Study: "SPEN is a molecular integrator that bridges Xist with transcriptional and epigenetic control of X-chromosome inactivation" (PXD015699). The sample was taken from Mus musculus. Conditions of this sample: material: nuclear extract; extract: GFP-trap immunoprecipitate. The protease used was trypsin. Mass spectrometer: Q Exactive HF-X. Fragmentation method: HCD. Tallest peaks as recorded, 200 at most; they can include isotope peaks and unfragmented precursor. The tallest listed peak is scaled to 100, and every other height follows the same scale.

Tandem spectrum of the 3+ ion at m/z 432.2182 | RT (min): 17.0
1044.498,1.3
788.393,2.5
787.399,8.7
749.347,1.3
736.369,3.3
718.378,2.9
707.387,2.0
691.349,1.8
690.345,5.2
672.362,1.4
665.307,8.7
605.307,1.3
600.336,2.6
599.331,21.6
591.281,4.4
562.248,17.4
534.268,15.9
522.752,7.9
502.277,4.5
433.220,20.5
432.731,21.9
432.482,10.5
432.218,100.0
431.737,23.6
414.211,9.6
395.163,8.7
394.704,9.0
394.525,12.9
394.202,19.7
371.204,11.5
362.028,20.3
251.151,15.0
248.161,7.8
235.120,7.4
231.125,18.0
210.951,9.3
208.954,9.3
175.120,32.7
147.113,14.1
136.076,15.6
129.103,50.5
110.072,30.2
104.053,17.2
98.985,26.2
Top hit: LHGAEPKEEER
How sure: firm, 99%
Share of listed intensity explained: 42%
Bonds covered: 6 of 10
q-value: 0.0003
Residues whose order the peaks leave open: G3-E5
Marked peaks: 110.072 = immonium H | 175.120 = y1 | 251.151 = b2 | 394.202 = y6²⁺ | 394.525 = y10³⁺ | 394.704 = y6²⁺ M+1 | 432.218 = p³⁺ | 522.752 = y9²⁺ | 562.248 = y4 | 591.281 = y10²⁺ | 605.307 = b6 | 690.345 = y5 | 691.349 = y5 M+1 | 787.399 = y6 | 1044.498 = y9